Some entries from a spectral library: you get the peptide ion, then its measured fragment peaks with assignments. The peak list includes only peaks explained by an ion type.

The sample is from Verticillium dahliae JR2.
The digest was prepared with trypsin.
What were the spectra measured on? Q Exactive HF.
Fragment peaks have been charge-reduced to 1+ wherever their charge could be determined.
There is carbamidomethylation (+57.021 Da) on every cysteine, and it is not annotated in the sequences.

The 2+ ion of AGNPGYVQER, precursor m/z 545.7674
87.056	63	imm N
101.071	14	a2
129.066	14	b2
155.082	17	PG internal
175.119	35	y1
243.109	19	b3
380.154	8	b5-NH3
432.220	17	y3
531.289	16	y4
694.347	17	y5
751.370	57	y6
848.424	100	y7
How sure: almost certain, 99%

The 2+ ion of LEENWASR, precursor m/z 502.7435
84.045	4	imm E-H2O
86.097	100	imm L/I
102.055	14	imm E
159.091	3	imm W
175.120	15	y1
215.139	67	a2
243.134	26	b2
262.150	17	y2
333.187	21	y3
519.268	10	y4
633.311	17	y5
744.338	3	y6-H2O
745.320	3	y6-NH3
762.351	41	y6
873.376	3	y7-H2O
891.395	14	y7
How sure: almost certain, 99%

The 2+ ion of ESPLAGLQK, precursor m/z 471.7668
70.066	100	imm P
84.082	8	imm K-NH3
86.097	38	imm L/I
101.071	11	imm Q
102.056	10	a1
129.102	16	y1-H2O
130.086	9	y1-NH3
147.112	14	y1
183.150	85	PL-CO internal
189.087	26	a2
199.071	27	b2-H2O
211.144	41	PL internal
217.082	10	b2
242.149	15	LQ internal
257.162	10	y2-H2O
258.146	10	y2-NH3
275.170	8	y2
282.179	9	PLA internal
296.124	44	b3-H2O
363.727	36	y7^2
445.277	41	y4
516.316	77	y5
629.394	33	y6
726.449	30	y7
How sure: almost certain, 99%

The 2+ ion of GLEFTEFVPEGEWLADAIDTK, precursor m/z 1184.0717
171.113	9	b2
248.161	9	y2
249.123	6	FT internal
277.119	4	EF internal
300.155	11	b3
360.155	9	EFT-H2O internal
363.187	7	y3
378.166	13	EFT internal
401.205	7	AIDT internal
413.167	7	PEGE internal
447.223	6	b4
530.258	5	b5-H2O
547.308	11	y5
548.272	6	b5
644.322	6	y6-H2O
659.304	9	b6-H2O
662.334	11	y6
677.314	8	b6
712.328	7	PEGEWL internal
733.371	14	y7
806.374	8	b7-H2O
824.378	8	b7
846.457	8	y8
905.440	8	b8-H2O
923.447	5	b8
1032.534	10	y9
1218.604	9	y11
1426.673	4	y13-H2O
1444.693	100	y13
1543.760	16	y14
1690.831	9	y15
How sure: almost certain, 99%